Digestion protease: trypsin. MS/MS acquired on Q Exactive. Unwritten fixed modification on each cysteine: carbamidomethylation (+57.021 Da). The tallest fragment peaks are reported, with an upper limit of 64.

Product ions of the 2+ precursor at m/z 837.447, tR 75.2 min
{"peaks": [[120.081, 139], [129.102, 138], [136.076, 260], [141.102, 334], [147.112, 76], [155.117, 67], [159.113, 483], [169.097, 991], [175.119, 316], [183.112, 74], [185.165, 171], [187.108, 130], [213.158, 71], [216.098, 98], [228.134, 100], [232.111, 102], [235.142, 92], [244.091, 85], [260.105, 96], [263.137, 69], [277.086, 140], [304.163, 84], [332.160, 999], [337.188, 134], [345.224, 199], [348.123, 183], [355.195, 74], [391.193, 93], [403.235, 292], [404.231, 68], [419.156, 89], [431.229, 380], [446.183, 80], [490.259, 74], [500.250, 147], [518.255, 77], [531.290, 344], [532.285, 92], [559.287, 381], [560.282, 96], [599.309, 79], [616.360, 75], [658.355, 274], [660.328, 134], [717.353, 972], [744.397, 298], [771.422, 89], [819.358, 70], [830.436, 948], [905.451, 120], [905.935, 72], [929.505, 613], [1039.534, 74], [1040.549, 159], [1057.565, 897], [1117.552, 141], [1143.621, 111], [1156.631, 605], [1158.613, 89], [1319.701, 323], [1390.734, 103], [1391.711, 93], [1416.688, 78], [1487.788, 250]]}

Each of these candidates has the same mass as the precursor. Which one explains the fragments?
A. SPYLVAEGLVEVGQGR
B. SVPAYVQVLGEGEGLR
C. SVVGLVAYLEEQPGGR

It's B: SVPAYVQVLGEGEGLR. Matched ions (b and y): 3 for A, 15 for B and 5 for C.

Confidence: 0.99
Peaks accounted for: 136.076 is immonium Y | 159.113 is a2 | 169.097 is b2-H2O | 175.119 is y1 | 185.165 is int. VL-CO | 187.108 is b2 | 213.158 is int. VL | 228.134 is int. VQ | 235.142 is int. YV-CO | 244.091 is int. GEG | 263.137 is int. YV | 332.160 is int. PAY | 337.188 is b4-H2O | 345.224 is y3 | 355.195 is b4 | 431.229 is int. VPAY | 500.250 is b5-H2O | 531.290 is y5 | 559.287 is int. PAYVQ | 658.355 is int. PAYVQV | 660.328 is y6 | 717.353 is y7 | 744.397 is y14++ | 830.436 is y8 | 929.505 is y9 | 1057.565 is y10 | 1156.631 is y11 | 1319.701 is y12 | 1390.734 is y13 | 1487.788 is y14